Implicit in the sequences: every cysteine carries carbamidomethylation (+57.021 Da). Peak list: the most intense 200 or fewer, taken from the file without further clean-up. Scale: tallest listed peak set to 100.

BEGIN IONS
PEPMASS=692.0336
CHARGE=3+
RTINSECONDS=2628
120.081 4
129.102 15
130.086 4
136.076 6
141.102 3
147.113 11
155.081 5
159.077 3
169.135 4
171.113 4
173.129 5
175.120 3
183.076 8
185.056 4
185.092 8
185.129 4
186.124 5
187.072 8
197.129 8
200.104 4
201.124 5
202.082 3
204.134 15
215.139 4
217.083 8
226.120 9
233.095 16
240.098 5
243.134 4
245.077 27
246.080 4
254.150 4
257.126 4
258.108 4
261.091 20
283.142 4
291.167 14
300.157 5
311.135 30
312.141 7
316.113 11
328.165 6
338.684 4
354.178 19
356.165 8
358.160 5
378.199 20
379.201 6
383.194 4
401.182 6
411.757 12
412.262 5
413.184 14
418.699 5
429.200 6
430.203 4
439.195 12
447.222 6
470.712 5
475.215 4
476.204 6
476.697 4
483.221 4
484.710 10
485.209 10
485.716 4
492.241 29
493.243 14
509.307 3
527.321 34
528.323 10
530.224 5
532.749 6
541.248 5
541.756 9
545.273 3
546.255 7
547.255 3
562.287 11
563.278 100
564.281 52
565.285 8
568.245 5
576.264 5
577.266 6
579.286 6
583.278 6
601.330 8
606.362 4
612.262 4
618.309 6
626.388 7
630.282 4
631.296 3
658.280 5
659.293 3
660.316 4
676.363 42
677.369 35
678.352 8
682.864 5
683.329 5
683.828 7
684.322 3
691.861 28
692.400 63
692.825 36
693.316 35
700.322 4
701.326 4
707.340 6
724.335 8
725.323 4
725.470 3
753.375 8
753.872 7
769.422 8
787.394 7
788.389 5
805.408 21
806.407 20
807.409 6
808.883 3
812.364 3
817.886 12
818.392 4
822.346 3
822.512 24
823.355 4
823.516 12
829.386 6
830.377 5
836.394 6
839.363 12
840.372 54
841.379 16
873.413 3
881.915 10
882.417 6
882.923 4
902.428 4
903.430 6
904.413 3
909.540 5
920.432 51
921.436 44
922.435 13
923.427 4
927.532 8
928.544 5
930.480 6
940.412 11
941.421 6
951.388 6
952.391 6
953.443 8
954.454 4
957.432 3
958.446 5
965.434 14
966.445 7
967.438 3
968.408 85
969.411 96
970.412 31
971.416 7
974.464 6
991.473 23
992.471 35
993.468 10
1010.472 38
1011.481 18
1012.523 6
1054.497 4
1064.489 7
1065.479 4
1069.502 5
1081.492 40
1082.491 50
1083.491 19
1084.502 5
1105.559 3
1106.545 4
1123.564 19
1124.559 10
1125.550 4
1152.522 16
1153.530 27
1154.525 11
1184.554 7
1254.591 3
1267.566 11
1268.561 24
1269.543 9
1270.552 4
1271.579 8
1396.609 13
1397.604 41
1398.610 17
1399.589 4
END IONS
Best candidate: PQQPQQEEVTSPVVPPSVK
P(correct): 0.90
Next best: nothing close
Chemical formula: C91H148N24O31; Precursor mass error: +2.3 ppm; Cleavages seen: 13 of 18; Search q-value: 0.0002; Species: Mus musculus; Precursor neutral mass: 2073.079 Da; Order not fixed by the main ion series: P1-Q2, P4-Q5, P15-V18
Peaks accounted for: 147.113 is y1; 527.321 is y5; 626.388 is y6; 725.470 is y7; 822.512 is y8; 411.757 is y8(2+); 909.540 is y9; 226.120 is b2; 354.178 is b3; 579.286 is b5; 707.340 is b6; 836.394 is b7; 965.434 is b8; 1064.489 is b9; 129.102 is y1-18; 130.086 is y1-17; 509.307 is y5-18; 412.262 is y8(2+) M+1; 528.323 is y5 M+1; 823.516 is y8 M+1; 966.445 is b8 M+1

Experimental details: The sample under study is from Mus musculus. Experimental condition: material: primary myoblasts; genotype: floxed control (Tnf flox); time: 2 days differentiation; extract: cytoplasmic protein fraction. Digestion protease: trypsin. Acquisition: HCD on Orbitrap Exploris 480.